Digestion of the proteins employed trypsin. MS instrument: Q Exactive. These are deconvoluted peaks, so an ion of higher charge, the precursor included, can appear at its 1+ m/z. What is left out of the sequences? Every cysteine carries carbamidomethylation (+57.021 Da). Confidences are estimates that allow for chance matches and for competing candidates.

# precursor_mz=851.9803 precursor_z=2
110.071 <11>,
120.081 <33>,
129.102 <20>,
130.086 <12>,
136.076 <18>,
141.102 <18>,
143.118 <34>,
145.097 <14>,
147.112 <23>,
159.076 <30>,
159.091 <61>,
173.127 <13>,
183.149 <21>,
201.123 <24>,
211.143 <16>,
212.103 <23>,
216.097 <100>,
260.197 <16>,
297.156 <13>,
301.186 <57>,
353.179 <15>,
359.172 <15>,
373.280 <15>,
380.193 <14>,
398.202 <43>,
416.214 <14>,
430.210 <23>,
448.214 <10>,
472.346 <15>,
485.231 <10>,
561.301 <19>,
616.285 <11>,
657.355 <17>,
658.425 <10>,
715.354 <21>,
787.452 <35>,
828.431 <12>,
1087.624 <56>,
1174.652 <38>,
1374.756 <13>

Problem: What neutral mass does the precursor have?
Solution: 1701.946 Da = 2 × (m/z − 1.00728).

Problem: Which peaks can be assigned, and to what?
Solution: y1 +K (147.112) | y2 +L (260.197) | y3 +L (373.280) | y4 +V (472.346) | y5 +W (658.425) | y9 (1087.624) | y10 +S (1174.652) | y12 +SL (1374.756) | b2 +TG (159.076) | b3 +G (216.097) | b5 +IS (416.214) | y1-H2O (129.102) | y1-NH3 (130.086) | b5-H2O (398.202) | internal IS-CO (173.127) | internal IS (201.123) | internal PFN (359.172) | internal PFNA (430.210) | internal PFNAW (616.285) | internal PFNAWV (715.354) | imm(F) (120.081) | imm(W) (159.091)

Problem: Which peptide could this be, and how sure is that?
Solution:
1) TGGISLSPFNAWVLLK | near certain

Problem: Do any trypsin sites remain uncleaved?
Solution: No, none.

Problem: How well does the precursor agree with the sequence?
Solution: The expected m/z is 851.9800, making the error +0.4 ppm.